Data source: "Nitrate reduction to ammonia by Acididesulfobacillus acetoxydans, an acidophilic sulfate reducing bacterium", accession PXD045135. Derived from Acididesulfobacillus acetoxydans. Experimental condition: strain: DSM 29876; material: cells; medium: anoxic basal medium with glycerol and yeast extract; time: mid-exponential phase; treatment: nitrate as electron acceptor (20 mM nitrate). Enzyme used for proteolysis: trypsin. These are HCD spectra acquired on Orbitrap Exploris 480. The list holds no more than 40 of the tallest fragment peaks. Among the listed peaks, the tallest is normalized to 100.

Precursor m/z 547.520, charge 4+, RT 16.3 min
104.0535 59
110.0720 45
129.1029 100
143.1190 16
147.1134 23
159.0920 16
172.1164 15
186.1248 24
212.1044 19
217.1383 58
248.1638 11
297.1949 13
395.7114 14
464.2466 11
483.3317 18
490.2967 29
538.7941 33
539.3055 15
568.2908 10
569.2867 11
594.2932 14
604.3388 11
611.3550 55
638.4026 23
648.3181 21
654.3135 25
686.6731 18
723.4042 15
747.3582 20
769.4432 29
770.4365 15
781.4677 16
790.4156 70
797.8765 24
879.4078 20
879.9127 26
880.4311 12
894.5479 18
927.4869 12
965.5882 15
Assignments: 147.1134: y1 +K, 248.1638: y2 +T, 594.2932: y5 +MSQ, 790.4156: y7 +PV, 395.7114: y7 2+, 927.4869: y8 +H, 464.2466: y8 2+, 568.2908: y10 2+ +AH, 654.3135: y12 2+ +GD, 747.3582: y13 2+ +W, 797.8765: y14 2+ +T, 879.4078: y15 2+ +Y, 648.3181: y17 3+ +GK, 880.4311: b7, 129.1029: y1-H2O, 217.1383: a2, 186.1248: int(GK), 104.0535: imm(M), 110.0720: imm(H), 159.0920: imm(W), 879.9127: y15 2+ M+1
Call: MLGKYTWGDAHHPVMSQTK [confident, 99%]
Molecular formula: C97H147N27O27S2 | Matched intensity: 61% | Bond coverage: 11 of 18 | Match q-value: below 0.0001 | From protein: Cytochrome-c oxidase (DEACI_0711, A0A8S0WEF1) | Residues: 104-122 | Species: Acididesulfobacillus acetoxydans | Precursor neutral mass: 2186.051 Da | Residues whose order the peaks leave open: M1-L2, G3-K4, G8-D9, A10-H11, P13-V14, M15-Q17
Likely interfering peptide: KALGIPPEIR (2+), giving 483.3317: b5, 611.3550: y5, 894.5479: y8, 965.5882: y9